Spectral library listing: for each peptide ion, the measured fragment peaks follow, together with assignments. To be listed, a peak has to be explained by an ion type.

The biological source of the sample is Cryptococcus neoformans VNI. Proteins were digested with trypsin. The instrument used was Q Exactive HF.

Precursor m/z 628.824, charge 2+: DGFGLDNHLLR
86.097, 100 [immonium L/I] | 87.056, 3 [immonium N] | 88.040, 6 [a1] | 110.072, 9 [immonium H] | 120.081, 65 [immonium F]
175.119, 18 [y1] | 262.118, 5 [int. GFG] | 288.203, 9 [y2] | 292.129, 5 [a3] | 320.124, 4 [b3]
377.144, 7 [b4] | 401.286, 4 [y3] | 469.262, 7 [y8++] | 538.346, 3 [y4] | 542.798, 6 [y9++]
571.308, 5 [y10++] | 619.815, 3 [precursor-H2O++] | 620.313, 3 [precursor-NH3++] | 652.389, 5 [y5] | 767.416, 4 [y6]
Certainty: firm